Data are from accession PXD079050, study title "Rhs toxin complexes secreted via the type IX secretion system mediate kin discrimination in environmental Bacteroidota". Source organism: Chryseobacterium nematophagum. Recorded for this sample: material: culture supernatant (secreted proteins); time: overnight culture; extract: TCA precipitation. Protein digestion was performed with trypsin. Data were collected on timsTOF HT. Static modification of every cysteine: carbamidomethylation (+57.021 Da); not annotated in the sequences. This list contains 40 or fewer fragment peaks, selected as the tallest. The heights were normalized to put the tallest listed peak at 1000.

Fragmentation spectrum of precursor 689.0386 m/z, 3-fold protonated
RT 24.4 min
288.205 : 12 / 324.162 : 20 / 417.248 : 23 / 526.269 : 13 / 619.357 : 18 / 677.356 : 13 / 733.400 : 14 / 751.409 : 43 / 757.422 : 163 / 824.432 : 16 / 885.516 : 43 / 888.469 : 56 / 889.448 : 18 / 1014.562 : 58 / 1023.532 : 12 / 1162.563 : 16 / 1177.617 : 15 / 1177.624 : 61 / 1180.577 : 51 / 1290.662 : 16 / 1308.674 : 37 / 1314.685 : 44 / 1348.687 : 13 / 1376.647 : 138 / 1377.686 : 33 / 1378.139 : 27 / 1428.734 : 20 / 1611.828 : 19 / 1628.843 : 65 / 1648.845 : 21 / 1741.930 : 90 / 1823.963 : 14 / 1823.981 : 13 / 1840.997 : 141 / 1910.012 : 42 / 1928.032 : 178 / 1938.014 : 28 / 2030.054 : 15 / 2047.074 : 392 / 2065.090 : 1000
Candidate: HSVISLNHYEKPKDELR, probability 0.99
Precursor mass error: +9.1 ppm
Bonds covered: 12 of 16
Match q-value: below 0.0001
Residues whose order the peaks leave open: S5-L6, P12-D14, L16-R17
Labelled peaks: 288.21 is y2 | 417.25 is y3 | 526.27 is b9++ | 619.36 is b6-H2O | 733.40 is b7-H2O | 751.41 is b7 | 757.42 is y6 | 885.52 is y7 | 888.47 is b8 | 889.45 is b15++ | 1014.56 is y8 | 1162.56 is b10-H2O | 1177.62 is y9 | 1180.58 is b10 | 1290.66 is b11-H2O | 1308.67 is b11 | 1314.69 is y10 | 1428.73 is y11 | 1611.83 is y13-NH3 | 1628.84 is y13 | 1648.85 is b14 | 1741.93 is y14 | 1823.96 is y15-NH3 | 1841.00 is y15 | 1910.01 is y16-H2O | 1928.03 is y16 | 2065.09 is parent